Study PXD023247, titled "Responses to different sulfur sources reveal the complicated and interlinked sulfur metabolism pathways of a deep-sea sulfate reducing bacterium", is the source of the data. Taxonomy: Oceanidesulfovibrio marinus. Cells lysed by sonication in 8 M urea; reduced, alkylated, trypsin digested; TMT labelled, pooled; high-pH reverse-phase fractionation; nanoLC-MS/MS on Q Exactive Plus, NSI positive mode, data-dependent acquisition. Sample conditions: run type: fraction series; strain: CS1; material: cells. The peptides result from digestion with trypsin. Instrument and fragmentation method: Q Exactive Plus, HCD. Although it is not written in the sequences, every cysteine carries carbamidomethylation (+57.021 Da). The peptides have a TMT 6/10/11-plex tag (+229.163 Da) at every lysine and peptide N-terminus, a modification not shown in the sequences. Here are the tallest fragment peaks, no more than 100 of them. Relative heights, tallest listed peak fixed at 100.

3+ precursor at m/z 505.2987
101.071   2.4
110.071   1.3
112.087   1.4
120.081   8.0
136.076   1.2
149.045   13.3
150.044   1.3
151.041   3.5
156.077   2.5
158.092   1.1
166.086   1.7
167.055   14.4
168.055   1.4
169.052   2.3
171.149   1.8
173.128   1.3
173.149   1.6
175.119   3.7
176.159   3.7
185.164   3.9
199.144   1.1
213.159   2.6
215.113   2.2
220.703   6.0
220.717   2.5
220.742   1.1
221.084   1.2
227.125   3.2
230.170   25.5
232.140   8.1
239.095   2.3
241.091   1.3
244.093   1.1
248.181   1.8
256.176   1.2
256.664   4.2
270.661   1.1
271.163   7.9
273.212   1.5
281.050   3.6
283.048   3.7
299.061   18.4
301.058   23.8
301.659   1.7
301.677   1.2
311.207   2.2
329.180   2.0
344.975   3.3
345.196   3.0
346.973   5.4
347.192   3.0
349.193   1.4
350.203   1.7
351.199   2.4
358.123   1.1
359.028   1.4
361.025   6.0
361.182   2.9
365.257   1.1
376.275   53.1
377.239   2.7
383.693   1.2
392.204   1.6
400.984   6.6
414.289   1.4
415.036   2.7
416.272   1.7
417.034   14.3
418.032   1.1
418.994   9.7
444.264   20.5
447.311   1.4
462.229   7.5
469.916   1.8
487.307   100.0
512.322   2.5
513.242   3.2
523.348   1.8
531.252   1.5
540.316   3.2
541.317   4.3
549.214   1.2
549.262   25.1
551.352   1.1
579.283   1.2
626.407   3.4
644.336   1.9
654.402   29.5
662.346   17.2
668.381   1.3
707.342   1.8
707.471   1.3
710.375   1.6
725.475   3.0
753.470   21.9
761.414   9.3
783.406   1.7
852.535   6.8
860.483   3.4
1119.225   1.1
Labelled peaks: y1 +R (175.12) | y2 +G (232.14) | y3 +E (361.18) | y4 +T (462.23) | y5 +S (549.26) | y6 +L (662.35) | y7 +V (761.41) | y8 +V (860.48) | b1 +D (345.20) | b2 +V (444.26) | b3 +P (541.32) | b4 +I (654.40) | b5 +V (753.47) | b6 +V (852.54) | y1-NH3 (158.09) | y2-NH3 (215.11) | y5-H2O (531.25) | y6-H2O (644.34) | a2 (416.27) | a4 (626.41) | a5 (725.48) | imm R-NH3 (112.09) | cleaved tag (230.17)
Possible peptides:
1) DVPIVVLSTEGR - high
Precursor error: +1.9 ppm; Share of listed intensity explained: 33%; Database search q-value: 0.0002; Source protein: Response regulator (DQK91_12890, A0A6P1ZEL6); Residues the ladder does not order: none